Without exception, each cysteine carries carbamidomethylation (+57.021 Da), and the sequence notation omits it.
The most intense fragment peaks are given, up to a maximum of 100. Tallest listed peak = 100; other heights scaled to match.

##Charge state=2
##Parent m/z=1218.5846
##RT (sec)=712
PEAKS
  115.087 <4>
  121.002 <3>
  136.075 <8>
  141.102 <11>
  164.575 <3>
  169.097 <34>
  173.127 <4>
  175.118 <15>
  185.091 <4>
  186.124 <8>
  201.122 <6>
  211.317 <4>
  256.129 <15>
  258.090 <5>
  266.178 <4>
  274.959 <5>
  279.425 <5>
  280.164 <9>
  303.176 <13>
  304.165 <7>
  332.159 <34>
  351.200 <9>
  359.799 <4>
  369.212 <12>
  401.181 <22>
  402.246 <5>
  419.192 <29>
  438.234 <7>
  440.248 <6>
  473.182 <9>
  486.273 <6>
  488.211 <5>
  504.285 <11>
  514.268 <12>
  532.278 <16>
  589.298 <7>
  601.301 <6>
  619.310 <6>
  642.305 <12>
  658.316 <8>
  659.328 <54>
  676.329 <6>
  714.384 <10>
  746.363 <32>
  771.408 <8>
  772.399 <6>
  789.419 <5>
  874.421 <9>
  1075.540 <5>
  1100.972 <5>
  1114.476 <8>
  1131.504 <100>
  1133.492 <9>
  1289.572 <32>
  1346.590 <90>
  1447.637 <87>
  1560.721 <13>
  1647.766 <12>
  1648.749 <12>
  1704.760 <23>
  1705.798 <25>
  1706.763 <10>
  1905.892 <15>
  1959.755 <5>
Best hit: LSPAYSLGSLTGASPCQSPCVQR
Match confidence: almost certain
Monoisotopic mass: 2435.1573 Da | Precursor error: -1.1 ppm | Share of listed intensity explained: 79% | Bond coverage: 17 of 22 | Measured neutral mass: 2435.155 Da
Fragment matches: {"175.118": "y(1) +R", "303.176": "y(2) +Q", "402.246": "y(3) +V", "659.328": "y(5) +PC", "746.363": "y(6) +S", "874.421": "y(7) +Q", "1131.504": "y(9) +PC", "1289.572": "y(11) +AS", "1346.590": "y(12) +G", "1447.637": "y(13) +T", "1560.721": "y(14) +L", "1647.766": "y(15) +S", "1704.760": "y(16) +G", "201.122": "b(2) +LS", "369.212": "b(4) +PA", "532.278": "b(5) +Y", "619.310": "b(6) +S", "789.419": "b(8) +LG", "642.305": "y(5)-NH3", "1114.476": "y(9)-NH3", "280.164": "b(3)-H2O", "351.200": "b(4)-H2O", "514.268": "b(5)-H2O", "601.301": "b(6)-H2O", "714.384": "b(7)-H2O", "771.408": "b(8)-H2O", "173.127": "a(2)", "141.102": "int. PA-CO", "169.097": "int. PA", "185.091": "int. SP", "256.129": "int. SPA", "258.090": "int. PC", "332.159": "int. PAY", "419.192": "int. SPAY", "473.182": "int. SPCQ", "589.298": "int. PAYSLG", "136.075": "imm(Y)"}

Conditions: The proteins underwent trypsin digestion. Spectra from Orbitrap Fusion Lumos.